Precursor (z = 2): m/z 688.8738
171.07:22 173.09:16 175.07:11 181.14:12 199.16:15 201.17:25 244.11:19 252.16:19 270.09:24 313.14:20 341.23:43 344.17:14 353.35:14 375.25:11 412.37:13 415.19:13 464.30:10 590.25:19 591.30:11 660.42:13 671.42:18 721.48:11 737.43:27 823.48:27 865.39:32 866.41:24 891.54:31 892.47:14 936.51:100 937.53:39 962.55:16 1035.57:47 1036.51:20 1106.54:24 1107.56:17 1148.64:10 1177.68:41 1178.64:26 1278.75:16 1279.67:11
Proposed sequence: LAQQLYEGVDIK
Confidence: 0.90
PTMs: none
Monoisotopic mass: 1375.7347 Da
Share of listed intensity explained: 25%
Cleavages seen: 5 of 11
Observed mass: 1375.733 Da
Peaks accounted for: y8 = 936.51 | y8 isotope = 937.53 | y7 = 823.48 | b3 = 313.14 | y7++ = 412.37 | y6 = 660.42 | y3 = 375.25

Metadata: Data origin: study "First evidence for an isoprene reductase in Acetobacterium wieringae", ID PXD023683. Sample details: organism: enrichment culture (Acetobacterium wieringae and Comamonas sp.); material: cells; medium: H2/bicarbonate minimal medium; treatment: no isoprene; time: 10 days. Digestion: trypsin. Instrument: Orbitrap Fusion Lumos; fragmentation: HCD. MS2 resolution: low (0.5 m/z tolerance).